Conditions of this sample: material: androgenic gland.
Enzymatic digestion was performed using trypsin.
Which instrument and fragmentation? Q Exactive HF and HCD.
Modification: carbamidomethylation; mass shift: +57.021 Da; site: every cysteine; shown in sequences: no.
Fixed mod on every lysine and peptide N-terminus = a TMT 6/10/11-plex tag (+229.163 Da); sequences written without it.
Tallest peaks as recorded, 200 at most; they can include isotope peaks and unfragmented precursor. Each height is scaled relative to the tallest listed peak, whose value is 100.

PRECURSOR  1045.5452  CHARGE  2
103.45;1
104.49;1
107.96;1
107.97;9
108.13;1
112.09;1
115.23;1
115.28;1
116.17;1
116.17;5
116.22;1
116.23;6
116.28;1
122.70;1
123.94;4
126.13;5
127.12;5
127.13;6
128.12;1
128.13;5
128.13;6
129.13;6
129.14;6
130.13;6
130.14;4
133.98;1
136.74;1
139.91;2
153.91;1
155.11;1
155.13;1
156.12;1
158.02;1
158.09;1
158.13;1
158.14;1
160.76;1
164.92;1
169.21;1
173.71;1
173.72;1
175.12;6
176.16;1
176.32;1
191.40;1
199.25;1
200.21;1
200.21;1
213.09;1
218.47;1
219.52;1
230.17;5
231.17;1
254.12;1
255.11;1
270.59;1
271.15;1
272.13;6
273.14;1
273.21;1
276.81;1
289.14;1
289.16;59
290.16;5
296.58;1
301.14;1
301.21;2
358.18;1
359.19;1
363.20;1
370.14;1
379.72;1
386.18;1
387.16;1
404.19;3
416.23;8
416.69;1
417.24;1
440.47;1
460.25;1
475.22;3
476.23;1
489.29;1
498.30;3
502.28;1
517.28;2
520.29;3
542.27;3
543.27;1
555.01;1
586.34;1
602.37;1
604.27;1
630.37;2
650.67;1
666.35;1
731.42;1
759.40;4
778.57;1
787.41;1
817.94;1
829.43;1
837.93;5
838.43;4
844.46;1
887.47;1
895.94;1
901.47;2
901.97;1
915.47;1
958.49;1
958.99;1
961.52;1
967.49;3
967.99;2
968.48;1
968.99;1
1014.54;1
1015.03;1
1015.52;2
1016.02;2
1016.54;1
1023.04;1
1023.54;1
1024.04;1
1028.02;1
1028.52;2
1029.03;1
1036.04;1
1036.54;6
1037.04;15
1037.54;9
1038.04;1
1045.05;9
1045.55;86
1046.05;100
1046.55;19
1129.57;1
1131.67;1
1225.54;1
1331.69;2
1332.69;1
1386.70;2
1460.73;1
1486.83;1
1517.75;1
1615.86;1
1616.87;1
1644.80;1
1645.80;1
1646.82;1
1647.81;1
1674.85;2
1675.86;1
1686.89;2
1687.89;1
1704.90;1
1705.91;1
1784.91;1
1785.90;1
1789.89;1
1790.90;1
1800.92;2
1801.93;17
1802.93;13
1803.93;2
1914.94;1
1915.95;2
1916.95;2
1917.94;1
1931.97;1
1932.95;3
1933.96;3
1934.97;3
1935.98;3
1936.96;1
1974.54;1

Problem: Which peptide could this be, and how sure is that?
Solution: ADTLEQQNKEAN[Deamidated]NR
Certainty: secure

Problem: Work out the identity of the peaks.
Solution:
- Imm-R-17, 112.09
- reporter, 126.13
- reporter, 127.12
- reporter, 127.13
- reporter, 128.12
- reporter, 128.13
- reporter, 128.13
- reporter, 129.13
- reporter, 129.14
- reporter, 130.13
- reporter, 130.14
- y1-17, 158.09
- y1, 175.12
- cleaved tag, 230.17
- cleaved tag+i, 231.17
- y2-18, 271.15
- y2-17, 272.13
- y2-17+i, 273.14
- a1, 273.21
- y2, 289.16
- y2+i, 290.16
- b1, 301.21
- y3-18, 386.18
- y3-17, 387.16
- y3, 404.19
- b2, 416.23
- b2+i, 417.24
- y4, 475.22
- y4+i, 476.23
- a3, 489.29
- b3, 517.28
- a4, 602.37
- y5, 604.27
- b4, 630.37
- y9^2, 666.35
- a5, 731.42
- b5, 759.40
- y11^2, 787.41
- y12-17^2, 829.43
- y12^2, 837.93
- y12^2+i, 838.43
- b6, 887.47
- b12^2, 901.47
- b12^2+i, 901.97
- b13^2, 958.49
- b13^2+i, 958.99
- y6, 961.52
- b7, 1015.52
- p-18^2, 1036.54
- p-17^2, 1037.04
- p-17^2+i, 1037.54
- p-17^2+2i, 1038.04
- p^2, 1045.55
- p^2+i, 1046.05
- p^2+2i, 1046.55
- b8, 1129.57
- y9, 1331.69
- y9+i, 1332.69
- y10, 1460.73
- b9, 1486.83
- b10, 1615.86
- b10+i, 1616.87
- y12, 1674.85
- y12+i, 1675.86
- b11, 1686.89
- b11+i, 1687.89
- b12-17, 1784.91
- b12-17+i, 1785.90
- y13, 1789.89
- y13+i, 1790.90
- b12, 1801.93
- b12+i, 1802.93
- b12+2i, 1803.93

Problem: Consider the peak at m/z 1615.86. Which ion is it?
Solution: The peak at m/z 1615.86 is assigned to b10, which represents the first 10 residues (ADTLEQQNKE), charge 1+.